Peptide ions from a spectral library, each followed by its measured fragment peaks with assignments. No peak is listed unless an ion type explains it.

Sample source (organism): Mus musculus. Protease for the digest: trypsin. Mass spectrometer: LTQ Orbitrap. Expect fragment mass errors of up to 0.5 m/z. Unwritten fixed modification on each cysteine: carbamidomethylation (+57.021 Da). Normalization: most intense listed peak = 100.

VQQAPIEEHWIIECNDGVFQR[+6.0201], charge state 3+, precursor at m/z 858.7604
309.0	4	y2
427.2	4	b4
456.1	14	y3
612.3	18	y5
613.3	8	y5 M+1
657.5	13	b11-H2O 2+
666.2	4	b11 2+
727.2	8	y6
787.8	10	b13 2+
982.0	18	b16 2+
1060.2	18	b18 2+
1074.3	31	y17 2+
1110.5	85	y18 2+
1133.3	4	b19 2+
1174.3	100	y19 2+
1243.5	12	y10
1244.4	7	y10 M+1
ID confidence: very strong, 99%